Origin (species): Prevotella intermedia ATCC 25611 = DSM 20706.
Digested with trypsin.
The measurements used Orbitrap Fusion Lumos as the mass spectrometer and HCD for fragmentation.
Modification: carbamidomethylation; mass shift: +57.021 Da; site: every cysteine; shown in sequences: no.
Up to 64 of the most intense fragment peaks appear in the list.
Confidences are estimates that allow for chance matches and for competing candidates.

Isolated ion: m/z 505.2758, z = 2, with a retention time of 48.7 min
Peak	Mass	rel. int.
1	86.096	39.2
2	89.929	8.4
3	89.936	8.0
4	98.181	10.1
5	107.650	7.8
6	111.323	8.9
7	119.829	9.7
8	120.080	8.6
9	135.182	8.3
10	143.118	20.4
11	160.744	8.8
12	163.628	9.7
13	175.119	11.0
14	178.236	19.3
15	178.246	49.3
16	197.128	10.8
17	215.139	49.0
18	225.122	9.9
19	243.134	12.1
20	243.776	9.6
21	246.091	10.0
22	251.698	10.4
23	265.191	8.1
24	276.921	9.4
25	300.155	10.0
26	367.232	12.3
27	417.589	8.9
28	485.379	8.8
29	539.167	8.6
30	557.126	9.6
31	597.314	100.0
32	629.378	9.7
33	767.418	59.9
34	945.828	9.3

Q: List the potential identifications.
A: ELGIGAFFR - 0.95

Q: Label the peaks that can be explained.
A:
597.314  y(5)
767.418  y(7)
215.139  a(2)
86.096  imm. L/I
243.134  b(2)
175.119  y(1)
300.155  b(3)
225.122  b(2)-18
120.080  imm. F